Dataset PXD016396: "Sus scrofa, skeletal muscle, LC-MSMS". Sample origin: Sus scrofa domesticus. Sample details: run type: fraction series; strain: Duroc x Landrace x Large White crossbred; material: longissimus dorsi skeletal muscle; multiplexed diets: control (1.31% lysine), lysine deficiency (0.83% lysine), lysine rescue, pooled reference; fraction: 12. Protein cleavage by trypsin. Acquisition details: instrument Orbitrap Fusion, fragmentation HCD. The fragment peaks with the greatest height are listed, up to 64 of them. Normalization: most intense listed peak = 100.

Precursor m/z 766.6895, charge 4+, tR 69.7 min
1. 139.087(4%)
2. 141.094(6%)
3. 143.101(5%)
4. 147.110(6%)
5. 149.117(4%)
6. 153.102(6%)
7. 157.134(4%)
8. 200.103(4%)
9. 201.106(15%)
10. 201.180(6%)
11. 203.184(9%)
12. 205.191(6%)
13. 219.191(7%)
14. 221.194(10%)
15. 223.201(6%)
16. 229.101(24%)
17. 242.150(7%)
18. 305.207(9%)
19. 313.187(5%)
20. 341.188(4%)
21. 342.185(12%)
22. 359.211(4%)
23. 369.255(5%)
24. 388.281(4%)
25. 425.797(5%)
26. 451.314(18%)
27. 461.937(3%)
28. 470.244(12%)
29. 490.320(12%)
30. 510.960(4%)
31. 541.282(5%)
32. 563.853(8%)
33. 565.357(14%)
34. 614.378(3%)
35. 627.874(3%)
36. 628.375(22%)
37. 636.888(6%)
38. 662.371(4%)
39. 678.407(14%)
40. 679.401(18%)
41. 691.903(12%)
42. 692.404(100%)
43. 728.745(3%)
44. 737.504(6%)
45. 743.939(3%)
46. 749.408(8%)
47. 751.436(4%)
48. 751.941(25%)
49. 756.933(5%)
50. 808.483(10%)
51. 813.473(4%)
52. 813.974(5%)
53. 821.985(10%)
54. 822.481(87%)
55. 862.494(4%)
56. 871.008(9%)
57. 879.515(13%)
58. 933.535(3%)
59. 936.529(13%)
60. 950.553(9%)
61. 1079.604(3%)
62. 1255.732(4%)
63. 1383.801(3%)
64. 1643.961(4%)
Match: (itraq8)-K(itraq8)IEFEQFLPMLQAISNNK(itraq8) with an M+1 precursor - very likely, 90%
PTMs: an iTRAQ 8-plex tag on the N-terminus, an iTRAQ 8-plex tag on K1 and an iTRAQ 8-plex tag on K18
Formula: C119[13C]21H228N33[15N]3O37S
Calculated mass: 3061.7402 Da
Matched intensity: 69%
Backbone bonds with an ion: 14 of 17
Measured neutral mass: 3062.729 Da (M+1 peak)
Peak annotations:
  200.10 internal-QA
  201.11 internal-PM-CO
  229.10 internal-PM
  242.15 internal-LQ
  313.19 internal-LQA
  342.19 internal-LPM
  369.26 b1++
  425.80 b2++
  451.31 y1
  470.24 internal-PMLQ
  490.32 b3++
  563.85 b4++
  565.36 y2
  628.38 b5++
  662.37 y3-NH3
  679.40 y3
  692.40 b6++
  737.50 b1
  749.41 y4-NH3
  756.93 b7-H2O++
  813.47 b8-H2O++
  813.97 b8-NH3++
  822.48 b8++
  862.49 y5-NH3
  871.01 b9++
  879.52 y5
  933.54 y6-NH3
  936.53 b10++
  950.55 y6
  1255.73 b5
  1383.80 b6
  1643.96 b8